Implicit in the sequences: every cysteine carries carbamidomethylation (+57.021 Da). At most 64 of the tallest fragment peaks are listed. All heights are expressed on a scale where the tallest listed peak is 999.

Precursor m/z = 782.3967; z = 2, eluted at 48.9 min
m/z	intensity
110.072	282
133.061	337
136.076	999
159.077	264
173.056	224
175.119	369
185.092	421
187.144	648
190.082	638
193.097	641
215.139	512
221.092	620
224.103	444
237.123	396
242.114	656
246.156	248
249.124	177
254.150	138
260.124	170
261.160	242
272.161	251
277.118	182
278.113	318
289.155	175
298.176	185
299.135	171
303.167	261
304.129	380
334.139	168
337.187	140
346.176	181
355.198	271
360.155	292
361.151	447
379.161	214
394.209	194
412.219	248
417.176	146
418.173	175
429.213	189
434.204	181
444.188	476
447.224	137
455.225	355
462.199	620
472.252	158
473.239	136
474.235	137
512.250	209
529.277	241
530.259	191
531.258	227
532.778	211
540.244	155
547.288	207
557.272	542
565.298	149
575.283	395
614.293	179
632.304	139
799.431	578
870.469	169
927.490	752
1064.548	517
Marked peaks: {"175.12": "y1", "799.43": "y7", "870.47": "y8", "927.49": "y9", "1064.55": "y10", "532.78": "y10^2+", "110.07": "Imm-H"}
Top candidate: AGTNGVHGAPLGEVER [probable]
PTMs: none
Chemical formula: C65H106N22O23
Calculated mass: 1562.7801 Da
Bonds covered: 5 of 15
Organism: Staphylococcus aureus
Neutral mass: 1562.779 Da

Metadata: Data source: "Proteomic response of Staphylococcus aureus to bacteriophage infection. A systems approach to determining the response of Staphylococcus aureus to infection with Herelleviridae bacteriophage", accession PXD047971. Organism: Staphylococcus aureus. Sample details: strain: SA191REV (sequence type 239); material: cells; medium: LB. Proteolysis: trypsin. Spectrometer: Q Exactive HF.